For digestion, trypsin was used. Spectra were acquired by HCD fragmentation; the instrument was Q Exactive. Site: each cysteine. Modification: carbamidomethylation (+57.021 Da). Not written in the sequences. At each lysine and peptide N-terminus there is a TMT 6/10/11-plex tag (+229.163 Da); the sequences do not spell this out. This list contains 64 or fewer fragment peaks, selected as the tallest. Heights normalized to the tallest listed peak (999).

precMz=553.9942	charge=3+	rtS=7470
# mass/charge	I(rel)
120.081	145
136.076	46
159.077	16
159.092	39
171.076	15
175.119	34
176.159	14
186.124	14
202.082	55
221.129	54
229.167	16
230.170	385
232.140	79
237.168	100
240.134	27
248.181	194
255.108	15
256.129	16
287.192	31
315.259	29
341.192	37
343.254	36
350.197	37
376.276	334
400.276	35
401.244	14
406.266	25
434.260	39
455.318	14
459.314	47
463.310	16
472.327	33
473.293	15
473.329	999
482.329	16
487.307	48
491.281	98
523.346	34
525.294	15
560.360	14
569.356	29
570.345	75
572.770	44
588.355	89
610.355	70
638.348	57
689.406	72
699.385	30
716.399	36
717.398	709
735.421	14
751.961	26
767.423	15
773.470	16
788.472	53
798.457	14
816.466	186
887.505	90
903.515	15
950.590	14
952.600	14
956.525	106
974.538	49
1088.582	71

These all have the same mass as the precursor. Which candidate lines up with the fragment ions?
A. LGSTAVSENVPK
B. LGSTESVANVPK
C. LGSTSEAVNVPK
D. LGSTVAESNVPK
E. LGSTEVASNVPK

(E)

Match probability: 99%
Ion assignments: [(159.077, "int(AS)"), (202.082, "int(SN)"), (230.170, "cleaved tag"), (237.168, "y2^2"), (315.259, "a1"), (343.254, "b1"), (376.276, "y1"), (400.276, "b2"), (455.318, "y2-H2O"), (459.314, "a3"), (473.329, "y2"), (487.307, "b3"), (560.360, "a4"), (570.345, "b4-H2O"), (588.355, "b4"), (689.406, "a5"), (699.385, "b5-H2O"), (717.398, "b5"), (773.470, "y5"), (788.472, "a6"), (798.457, "b6-H2O"), (816.466, "b6"), (887.505, "b7"), (956.525, "b8-H2O"), (974.538, "b8"), (1088.582, "b9")]